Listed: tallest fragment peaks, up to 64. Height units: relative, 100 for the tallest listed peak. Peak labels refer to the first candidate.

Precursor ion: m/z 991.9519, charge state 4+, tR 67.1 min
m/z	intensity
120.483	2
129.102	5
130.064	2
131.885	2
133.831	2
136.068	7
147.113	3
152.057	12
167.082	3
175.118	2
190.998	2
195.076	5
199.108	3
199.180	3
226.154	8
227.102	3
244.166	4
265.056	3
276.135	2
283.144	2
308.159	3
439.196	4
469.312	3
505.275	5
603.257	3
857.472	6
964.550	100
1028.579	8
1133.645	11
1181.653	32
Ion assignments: 129.102: y(1)-H2O | 147.113: y(1) | 199.108: internal PT | 199.180: a(2) | 226.154: y(2)-H2O | 244.166: y(2) | 265.056: internal PS(+79.97) | 469.312: y(4) | 603.257: internal PS(+79.97)PLQ | 964.550: y(18)(2+) | 1028.579: y(19)(2+) | 1133.645: y(21)(2+)
Top hit: LLEDS(+79.97)DS(+79.97)EDEAAPS(+79.97)PLQPALRPNPTAILDEAPKPK
Probability: 0.45
Alternative assignments: something unlisted 0.55
Measured neutral mass: 3963.778 Da

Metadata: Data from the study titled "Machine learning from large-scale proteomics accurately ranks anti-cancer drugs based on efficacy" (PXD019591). This one is from Homo sapiens. Sample details: material: cancer cell line. Enzymatic digestion was performed using trypsin. The peptides were measured on Q Exactive Plus.